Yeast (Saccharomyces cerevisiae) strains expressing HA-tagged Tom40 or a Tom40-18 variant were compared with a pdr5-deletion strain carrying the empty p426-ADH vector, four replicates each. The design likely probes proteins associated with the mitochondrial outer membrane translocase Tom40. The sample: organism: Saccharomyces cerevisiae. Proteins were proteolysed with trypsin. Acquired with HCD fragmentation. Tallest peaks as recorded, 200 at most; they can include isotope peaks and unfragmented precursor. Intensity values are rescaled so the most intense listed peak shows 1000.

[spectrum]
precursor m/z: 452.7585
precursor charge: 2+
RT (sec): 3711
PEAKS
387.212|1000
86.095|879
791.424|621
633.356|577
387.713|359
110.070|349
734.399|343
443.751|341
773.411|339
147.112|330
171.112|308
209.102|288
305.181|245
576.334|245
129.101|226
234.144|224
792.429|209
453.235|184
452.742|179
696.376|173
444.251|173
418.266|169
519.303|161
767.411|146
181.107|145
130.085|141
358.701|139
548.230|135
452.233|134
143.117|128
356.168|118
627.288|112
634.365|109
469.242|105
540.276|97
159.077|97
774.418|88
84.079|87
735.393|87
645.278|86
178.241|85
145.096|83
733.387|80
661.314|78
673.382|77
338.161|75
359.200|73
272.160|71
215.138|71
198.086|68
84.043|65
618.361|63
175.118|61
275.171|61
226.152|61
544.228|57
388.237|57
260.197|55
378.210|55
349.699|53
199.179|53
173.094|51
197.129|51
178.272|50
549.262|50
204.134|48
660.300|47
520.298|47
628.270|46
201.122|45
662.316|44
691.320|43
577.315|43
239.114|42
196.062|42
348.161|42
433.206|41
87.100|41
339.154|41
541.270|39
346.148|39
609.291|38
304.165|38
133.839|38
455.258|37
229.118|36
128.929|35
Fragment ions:
mz,ion
147.112,y1 +K
234.144,y2 +S
305.181,y3 +A
418.266,y4 +I
576.334,y6 +GT
633.356,y7 +G
734.399,y8 +T
791.424,y9 +G
171.112,b2 +LG
272.160,b3 +T
129.101,y1-H2O
130.085,y1-NH3
358.701,y8-H2O++
773.411,y9-H2O
387.212,y9-H2O++
469.242,b6-H2O
143.117,a2
443.751,precursor-H2O++
159.077,internal GT
197.129,internal TI-H2O
215.138,internal TI
84.079,imm(K-NH3)
86.095,imm(L/I)
87.100,imm(L/I) M+1
359.200,y8-H2O++ M+1
387.713,y9-H2O++ M+1
444.251,precursor-H2O++ M+1
634.365,y7 M+1
774.418,y9-H2O M+1
792.429,y9 M+1
Likeliest peptide: LGTGGTIASK (99%)
Mods: none
Calculated monoisotopic mass: 903.5025 Da
Precursor mass error: -0.1 ppm
Intensity explained: 63%
Cleavages seen: 8 of 9
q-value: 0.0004
Termini: one end was not made by the enzyme
Residues the ladder does not order: G5-T6